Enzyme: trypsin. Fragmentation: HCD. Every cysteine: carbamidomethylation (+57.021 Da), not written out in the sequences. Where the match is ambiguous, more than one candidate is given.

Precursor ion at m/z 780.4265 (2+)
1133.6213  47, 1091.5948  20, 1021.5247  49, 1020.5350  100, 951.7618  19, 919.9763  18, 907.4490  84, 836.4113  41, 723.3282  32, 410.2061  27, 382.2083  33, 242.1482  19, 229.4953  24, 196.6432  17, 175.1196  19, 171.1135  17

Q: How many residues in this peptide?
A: Residue count: 15.

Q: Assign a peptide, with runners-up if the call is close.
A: LGANAILAISMAVCR
Match probability: 0.99
Next best: none

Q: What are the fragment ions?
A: 171.1135 [b2], 175.1196 [y1], 242.1482 [b3], 410.2061 [b5-NH3], 723.3282 [y6], 836.4113 [y7], 907.4490 [y8], 1020.5350 [y9], 1133.6213 [y10]

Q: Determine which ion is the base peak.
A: What appears at m/z 1020.5350 is y9, namely the last 9 residues (LAISMAVCR), charge 1+.

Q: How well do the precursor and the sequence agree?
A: A theoretical m/z of 780.4235 puts the error at +3.9 ppm.

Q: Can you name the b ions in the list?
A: b2 and b3.